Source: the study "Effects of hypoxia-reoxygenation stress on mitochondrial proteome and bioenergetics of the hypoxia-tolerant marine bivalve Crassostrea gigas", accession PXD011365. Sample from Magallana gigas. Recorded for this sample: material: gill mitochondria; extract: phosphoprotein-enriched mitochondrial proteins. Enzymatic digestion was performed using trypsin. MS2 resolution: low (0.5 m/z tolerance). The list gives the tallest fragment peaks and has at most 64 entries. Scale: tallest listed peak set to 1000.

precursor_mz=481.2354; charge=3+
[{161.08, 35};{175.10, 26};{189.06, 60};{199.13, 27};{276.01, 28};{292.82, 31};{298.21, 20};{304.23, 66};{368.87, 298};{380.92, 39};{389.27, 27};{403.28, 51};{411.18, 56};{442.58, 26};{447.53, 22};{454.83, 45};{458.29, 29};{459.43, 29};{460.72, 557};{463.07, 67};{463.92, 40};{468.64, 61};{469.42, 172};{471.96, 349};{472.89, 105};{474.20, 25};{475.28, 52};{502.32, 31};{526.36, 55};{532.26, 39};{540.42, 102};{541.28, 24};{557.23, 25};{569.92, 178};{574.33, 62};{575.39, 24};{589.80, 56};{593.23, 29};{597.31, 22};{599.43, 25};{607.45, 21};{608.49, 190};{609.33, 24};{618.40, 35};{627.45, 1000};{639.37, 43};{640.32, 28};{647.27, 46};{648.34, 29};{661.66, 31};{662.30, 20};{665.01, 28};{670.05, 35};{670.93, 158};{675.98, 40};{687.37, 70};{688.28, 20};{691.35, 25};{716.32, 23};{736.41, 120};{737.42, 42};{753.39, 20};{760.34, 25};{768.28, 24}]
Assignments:
175.10,y1
411.18,y3
540.42,y4
639.37,y5
736.41,y6
368.87,y6++
569.92,y10++
627.45,y11++
670.93,y12++
189.06,b2
593.23,b6
161.08,a2
541.28,y4 iso1
737.42,y6 iso1
Hits:
#1 TSDSDSIPVEHVR (prob. 0.99)
Calculated monoisotopic mass: 1440.6845 Da
Mass error: -0.1 ppm
Explained intensity: 42%
Cleavages seen: 9 of 12
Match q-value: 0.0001
Precursor neutral mass: 1440.684 Da